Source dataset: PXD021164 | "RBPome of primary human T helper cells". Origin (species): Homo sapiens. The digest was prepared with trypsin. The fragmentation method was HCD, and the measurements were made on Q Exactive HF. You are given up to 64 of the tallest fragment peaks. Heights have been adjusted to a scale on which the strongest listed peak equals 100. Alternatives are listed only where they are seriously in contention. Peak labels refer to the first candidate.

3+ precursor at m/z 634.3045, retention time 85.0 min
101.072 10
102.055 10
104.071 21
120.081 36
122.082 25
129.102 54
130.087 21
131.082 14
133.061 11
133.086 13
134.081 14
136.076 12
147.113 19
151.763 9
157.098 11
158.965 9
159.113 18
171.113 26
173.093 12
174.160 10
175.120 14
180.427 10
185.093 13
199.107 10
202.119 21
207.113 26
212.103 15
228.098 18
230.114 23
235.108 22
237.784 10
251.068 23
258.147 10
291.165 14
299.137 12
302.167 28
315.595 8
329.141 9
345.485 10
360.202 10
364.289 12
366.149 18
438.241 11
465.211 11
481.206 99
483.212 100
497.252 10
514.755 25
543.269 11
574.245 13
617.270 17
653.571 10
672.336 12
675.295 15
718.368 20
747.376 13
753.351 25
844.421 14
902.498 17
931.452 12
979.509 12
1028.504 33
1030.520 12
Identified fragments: y1 147.113, y3 291.165, y6 672.336, y8 844.421, y9 931.452, y10 1028.504, y10 2+ 514.755, b2 230.114, b5 574.245, b6 675.295, y1-H2O 129.102, y1-NH3 130.087, b2-H2O 212.103, a1 131.082, a2 202.119, Q immonium 101.072, E immonium 102.055, F immonium 120.081
Peptide matches:
* (+57.02)-TAESQTPTPSATSFFSGK, 70%